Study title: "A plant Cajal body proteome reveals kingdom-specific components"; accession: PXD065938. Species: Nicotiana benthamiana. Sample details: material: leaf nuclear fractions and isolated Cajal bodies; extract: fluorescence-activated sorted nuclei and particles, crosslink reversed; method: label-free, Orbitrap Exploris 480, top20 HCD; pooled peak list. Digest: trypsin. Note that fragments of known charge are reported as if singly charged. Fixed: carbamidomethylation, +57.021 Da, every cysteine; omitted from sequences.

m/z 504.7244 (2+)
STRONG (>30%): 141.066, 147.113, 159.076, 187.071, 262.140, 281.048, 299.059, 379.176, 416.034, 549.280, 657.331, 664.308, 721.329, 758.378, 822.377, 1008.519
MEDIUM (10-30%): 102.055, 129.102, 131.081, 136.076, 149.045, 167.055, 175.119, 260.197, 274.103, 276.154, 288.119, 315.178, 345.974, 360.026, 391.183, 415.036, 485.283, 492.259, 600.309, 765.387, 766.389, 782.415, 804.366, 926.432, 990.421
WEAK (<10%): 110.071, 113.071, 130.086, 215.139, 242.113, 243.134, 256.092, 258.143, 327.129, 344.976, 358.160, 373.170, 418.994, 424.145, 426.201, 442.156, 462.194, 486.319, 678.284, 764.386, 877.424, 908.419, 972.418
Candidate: GETGN[Deamidated]GLGM[Oxidation]R [firm, 99%]
Theoretical neutral mass: 1007.4342 Da; Intensity explained: 49%; Bond coverage: 7 of 9; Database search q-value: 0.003; From protein: KH domain-containing protein At4g18375 (LOC104232538, A0A1U7X319)
Peak identities: 175.119 is y1 | 379.176 is y3 | 492.259 is y4 | 549.280 is y5 | 664.308 is y6 | 721.329 is y7 | 822.377 is y8 | 187.071 is b2 | 288.119 is b3 | 315.178 is y3-CH4SO | 485.283 is y5-CH4SO | 600.309 is y6-CH4SO | 657.331 is y7-CH4SO | 758.378 is y8-CH4SO | 804.366 is y8-H2O | 327.129 is b4-H2O | 442.156 is b5-H2O | 159.076 is a2 | 256.092 is int TGN[Deamidated]-H2O | 274.103 is int TGN[Deamidated] | 102.055 is imm E